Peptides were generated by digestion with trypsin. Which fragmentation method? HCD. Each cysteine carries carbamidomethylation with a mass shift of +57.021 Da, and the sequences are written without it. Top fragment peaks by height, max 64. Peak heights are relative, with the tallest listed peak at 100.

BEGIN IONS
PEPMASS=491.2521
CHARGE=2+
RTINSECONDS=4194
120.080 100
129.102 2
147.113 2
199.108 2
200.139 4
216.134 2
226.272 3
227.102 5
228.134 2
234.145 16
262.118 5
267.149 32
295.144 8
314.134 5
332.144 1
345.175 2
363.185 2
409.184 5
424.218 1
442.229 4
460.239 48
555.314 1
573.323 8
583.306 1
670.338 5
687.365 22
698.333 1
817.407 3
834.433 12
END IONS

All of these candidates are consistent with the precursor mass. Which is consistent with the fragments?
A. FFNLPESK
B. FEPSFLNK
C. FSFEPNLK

Answer: A
Count of matched b and y ions: 9 for A, 2 for B and 2 for C.

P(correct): 0.90
Explained peaks: y1 at 147.113 | y2 at 234.145 | y3 at 363.185 | y4 at 460.239 | y5 at 573.323 | y6 at 687.365 | y7 at 834.433 | b2 at 295.144 | b3 at 409.184 | y1-18 at 129.102 | y2-18 at 216.134 | y3-18 at 345.175 | y4-18 at 442.229 | y5-18 at 555.314 | y6-17 at 670.338 | y7-17 at 817.407 | a2 at 267.149 | PE-28 internal at 199.108 | NL-28 internal at 200.139 | PE internal at 227.102 | NL internal at 228.134 | FN internal at 262.118 | PES internal at 314.134 | immonium F at 120.080